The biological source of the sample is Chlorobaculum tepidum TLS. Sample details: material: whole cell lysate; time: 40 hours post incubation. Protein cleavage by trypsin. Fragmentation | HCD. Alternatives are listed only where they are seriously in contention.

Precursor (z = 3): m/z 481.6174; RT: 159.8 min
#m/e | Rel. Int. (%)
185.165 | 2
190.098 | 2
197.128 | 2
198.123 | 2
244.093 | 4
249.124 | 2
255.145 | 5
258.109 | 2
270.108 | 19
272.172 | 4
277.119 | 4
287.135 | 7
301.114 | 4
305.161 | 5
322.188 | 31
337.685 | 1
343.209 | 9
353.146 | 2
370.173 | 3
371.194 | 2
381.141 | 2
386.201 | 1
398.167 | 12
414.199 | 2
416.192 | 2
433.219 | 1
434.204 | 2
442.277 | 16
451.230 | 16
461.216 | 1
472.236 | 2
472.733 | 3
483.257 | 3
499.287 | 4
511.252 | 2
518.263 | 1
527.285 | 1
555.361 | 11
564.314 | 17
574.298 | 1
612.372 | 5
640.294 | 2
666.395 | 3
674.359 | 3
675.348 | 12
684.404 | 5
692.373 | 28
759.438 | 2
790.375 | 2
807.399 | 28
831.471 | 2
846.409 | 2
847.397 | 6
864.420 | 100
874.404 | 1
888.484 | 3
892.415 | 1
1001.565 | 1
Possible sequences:
- LKADAIFELVAPR, probability 0.99
Chemical formula: C67H111N17O18
Calculated mass: 1441.8293 Da
Precursor mass error: +0.7 ppm
Explained intensity: 16%
Backbone bonds with an ion: 7 of 12
Organism: Chlorobaculum tepidum
Precursor neutral mass: 1441.830 Da
Order taken from the database: L1-A5, P12-R13
Explained peaks: 255.145 (y2-NH3), 272.172 (y2), 343.209 (y3), 442.277 (y4), 499.287 (b5), 555.361 (y5), 612.372 (b6), 666.395 (y6-H2O), 684.404 (y6), 759.438 (b7), 831.471 (y7), 888.484 (b8), 1001.565 (b9)